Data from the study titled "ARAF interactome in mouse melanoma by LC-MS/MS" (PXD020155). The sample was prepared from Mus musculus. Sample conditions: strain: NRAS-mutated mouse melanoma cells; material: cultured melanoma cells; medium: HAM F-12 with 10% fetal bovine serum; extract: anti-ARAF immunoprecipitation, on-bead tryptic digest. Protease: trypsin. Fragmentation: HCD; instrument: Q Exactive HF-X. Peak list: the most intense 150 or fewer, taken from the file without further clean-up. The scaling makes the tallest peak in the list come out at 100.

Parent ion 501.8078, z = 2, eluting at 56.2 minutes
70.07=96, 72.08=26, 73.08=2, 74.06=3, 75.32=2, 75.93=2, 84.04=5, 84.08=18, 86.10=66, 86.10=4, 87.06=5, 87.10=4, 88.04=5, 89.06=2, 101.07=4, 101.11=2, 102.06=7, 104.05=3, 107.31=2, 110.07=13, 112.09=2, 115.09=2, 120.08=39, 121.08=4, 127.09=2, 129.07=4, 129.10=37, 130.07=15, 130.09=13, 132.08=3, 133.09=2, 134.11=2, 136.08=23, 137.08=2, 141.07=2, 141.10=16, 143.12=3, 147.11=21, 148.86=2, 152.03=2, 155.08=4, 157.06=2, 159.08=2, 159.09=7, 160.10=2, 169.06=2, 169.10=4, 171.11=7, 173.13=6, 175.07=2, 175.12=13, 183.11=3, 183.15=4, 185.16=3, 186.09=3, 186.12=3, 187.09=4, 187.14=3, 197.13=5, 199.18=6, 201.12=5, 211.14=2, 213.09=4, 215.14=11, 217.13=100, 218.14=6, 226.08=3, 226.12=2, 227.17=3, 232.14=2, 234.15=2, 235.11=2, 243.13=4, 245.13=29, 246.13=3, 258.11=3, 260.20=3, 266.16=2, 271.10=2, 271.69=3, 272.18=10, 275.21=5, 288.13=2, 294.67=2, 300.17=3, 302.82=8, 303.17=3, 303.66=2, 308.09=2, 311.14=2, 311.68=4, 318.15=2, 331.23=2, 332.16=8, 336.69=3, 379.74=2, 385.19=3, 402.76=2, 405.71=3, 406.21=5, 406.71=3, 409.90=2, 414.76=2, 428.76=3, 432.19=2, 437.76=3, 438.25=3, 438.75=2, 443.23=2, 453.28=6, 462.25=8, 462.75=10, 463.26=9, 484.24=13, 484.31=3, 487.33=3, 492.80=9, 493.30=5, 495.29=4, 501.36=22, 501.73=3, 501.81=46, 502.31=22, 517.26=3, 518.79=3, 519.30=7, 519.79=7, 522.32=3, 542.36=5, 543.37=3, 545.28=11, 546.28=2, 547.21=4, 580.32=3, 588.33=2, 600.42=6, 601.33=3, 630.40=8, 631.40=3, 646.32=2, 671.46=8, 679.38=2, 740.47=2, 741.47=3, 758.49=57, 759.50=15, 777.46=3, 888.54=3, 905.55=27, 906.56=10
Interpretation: PFSALRIAK
Conf.: very high, 99%
Close rivals: none
Modifications: none | Formula: C47H79N13O11 | Precursor error: -1.1 ppm | Share of listed intensity explained: 56% | Backbone bonds with an ion: 7 of 8 | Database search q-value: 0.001 | Taxon: Mus musculus | Neutral mass: 1001.601 Da | Termini: one end was not made by the enzyme
Annotation: 70.07 = immonium P | 84.08 = immonium K-NH3 | 86.10 = immonium L/I | 87.10 = immonium L/I M+1 | 101.11 = immonium K | 112.09 = immonium R-NH3 | 120.08 = immonium F | 121.08 = immonium F M+1 | 129.10 = y1-H2O | 130.09 = y1-NH3 | 141.07 = internal SA-H2O | 147.11 = y1 | 159.08 = internal SA | 201.12 = y2-NH3 | 217.13 = a2 | 218.14 = a2 M+1 | 235.11 = internal FS | 245.13 = b2 | 246.13 = b2 M+1 | 331.23 = y3 | 332.16 = b3 | 336.69 = b6^2 | 379.74 = y7^2 | 385.19 = b4-H2O | 428.76 = b8^2 | 453.28 = y8^2 | 487.33 = y4 | 492.80 = precursor-H2O^2 | 493.30 = precursor-H2O^2 M+1 | 501.81 = precursor^2 | 502.31 = precursor^2 M+1 | 600.42 = y5 | 740.47 = y7-H2O | 741.47 = y7-NH3 | 758.49 = y7 | 888.54 = y8-NH3 | 905.55 = y8 | 906.56 = y8 M+1